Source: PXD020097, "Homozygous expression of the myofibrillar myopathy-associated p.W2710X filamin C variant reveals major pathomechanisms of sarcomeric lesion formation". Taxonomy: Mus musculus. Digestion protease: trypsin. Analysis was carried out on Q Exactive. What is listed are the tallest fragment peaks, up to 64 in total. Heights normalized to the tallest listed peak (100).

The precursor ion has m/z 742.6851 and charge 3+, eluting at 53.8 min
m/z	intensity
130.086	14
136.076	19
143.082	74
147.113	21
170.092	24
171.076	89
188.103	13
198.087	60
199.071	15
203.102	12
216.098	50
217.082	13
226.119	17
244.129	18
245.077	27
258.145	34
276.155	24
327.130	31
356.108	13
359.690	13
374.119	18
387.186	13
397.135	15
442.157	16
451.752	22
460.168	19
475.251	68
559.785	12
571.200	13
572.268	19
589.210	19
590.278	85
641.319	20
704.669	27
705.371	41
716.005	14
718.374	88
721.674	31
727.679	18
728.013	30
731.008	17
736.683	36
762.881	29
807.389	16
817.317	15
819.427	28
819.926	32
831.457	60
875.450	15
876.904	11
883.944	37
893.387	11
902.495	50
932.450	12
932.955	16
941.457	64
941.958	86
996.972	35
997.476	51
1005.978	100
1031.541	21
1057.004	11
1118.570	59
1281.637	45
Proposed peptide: [Carbamidomethyl]-GTEDELDKYSEALKDAQEK
ID confidence: moderate
Other possibilities: n/a
What each peak is:
130.086	14	y1-NH3+
136.076	19	imm(Y)
143.082	74	unassigned
147.113	21	y1+
170.092	24	unassigned
171.076	89	unassigned
188.103	13	a2+
198.087	60	b2-H2O+
199.071	15	int SE-H2O
203.102	12	unassigned
216.098	50	b2+
217.082	13	int SE
226.119	17	unassigned
244.129	18	int DK
245.077	27	int ED
258.145	34	y2-H2O+
276.155	24	y2+
327.130	31	b3-H2O+
356.108	13	int EDE-H2O
359.690	13	y6++
374.119	18	int EDE
387.186	13	y3-NH3+
397.135	15	unassigned
442.157	16	b4-H2O+
451.752	22	y8++
460.168	19	b4+
475.251	68	y4+
559.785	12	y10++
571.200	13	b5-H2O+
572.268	19	y5-H2O+
589.210	19	b5+
590.278	85	y5+
641.319	20	y11++
704.669	27	y18+++
705.371	41	y12++
716.005	14	unassigned
718.374	88	y6+
721.674	31	unassigned
727.679	18	unassigned
728.013	30	unassigned
731.008	17	unassigned
736.683	36	prec-H2O+++
762.881	29	y13++
807.389	16	unassigned
817.317	15	b7+
819.427	28	y14++
819.926	32	y14++ isotope
831.457	60	y7+
875.450	15	unassigned
876.904	11	unassigned
883.944	37	y15++
893.387	11	unassigned
902.495	50	y8+
932.450	12	y16-H2O++
932.955	16	y16-H2O++ isotope
941.457	64	y16++
941.958	86	y16++ isotope
996.972	35	y17-H2O++
997.476	51	y17-H2O++ isotope
1005.978	100	y17++
1031.541	21	y9+
1057.004	11	unassigned
1118.570	59	y10+
1281.637	45	y11+